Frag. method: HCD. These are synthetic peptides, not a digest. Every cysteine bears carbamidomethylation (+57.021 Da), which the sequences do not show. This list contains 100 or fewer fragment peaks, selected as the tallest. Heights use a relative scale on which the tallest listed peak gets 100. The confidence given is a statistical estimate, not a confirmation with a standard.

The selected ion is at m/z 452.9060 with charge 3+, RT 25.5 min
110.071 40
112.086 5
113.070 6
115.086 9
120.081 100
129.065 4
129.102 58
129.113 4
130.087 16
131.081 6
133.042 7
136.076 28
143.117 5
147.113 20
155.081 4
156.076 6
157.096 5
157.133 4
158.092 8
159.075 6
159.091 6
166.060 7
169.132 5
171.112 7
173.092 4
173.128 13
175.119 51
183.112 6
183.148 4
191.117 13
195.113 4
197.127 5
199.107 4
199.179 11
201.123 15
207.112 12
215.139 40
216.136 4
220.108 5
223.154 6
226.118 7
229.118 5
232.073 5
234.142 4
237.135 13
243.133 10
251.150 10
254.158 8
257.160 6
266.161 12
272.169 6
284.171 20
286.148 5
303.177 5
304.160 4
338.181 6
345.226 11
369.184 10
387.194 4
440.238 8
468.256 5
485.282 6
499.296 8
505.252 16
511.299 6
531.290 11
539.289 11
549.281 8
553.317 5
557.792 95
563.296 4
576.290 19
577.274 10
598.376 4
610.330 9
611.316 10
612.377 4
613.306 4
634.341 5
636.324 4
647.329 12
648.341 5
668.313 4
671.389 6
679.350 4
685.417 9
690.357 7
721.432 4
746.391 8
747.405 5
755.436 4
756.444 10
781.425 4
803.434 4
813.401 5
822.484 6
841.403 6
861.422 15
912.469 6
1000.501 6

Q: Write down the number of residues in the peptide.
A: Residue count: 12.

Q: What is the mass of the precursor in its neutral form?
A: Multiplying (m/z − 1.00728) by 3 gives a neutral mass of 1355.696 Da.

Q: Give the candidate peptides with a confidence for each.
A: LEPRDVAACAVR (prob. 99%)

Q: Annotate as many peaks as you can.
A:
R-NH3 immonium: 112.086
R immonium: 129.113
C(cam) immonium: 133.042
y1-NH3: 158.092
y1: 175.119
a2: 215.139
b2: 243.133
y2-NH3: 257.160
y3: 345.226
PRD internal: 369.184
PRDV internal: 468.256
y4: 505.252
PRDVA internal: 539.289
y10-NH3²⁺: 549.281
y10²⁺: 557.792
y5: 576.290
PRDVAA internal: 610.330
b5: 611.316
y11-H2O²⁺: 613.306
y6: 647.329
y7: 746.391
b7: 781.425
y8: 861.422
y9-NH3: 1000.501

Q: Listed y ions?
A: y1, y3, y4, y5, y6, y7, y8 and y10.

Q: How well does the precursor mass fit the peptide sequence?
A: Calculated m/z 452.9066 implies an error of -1.3 ppm.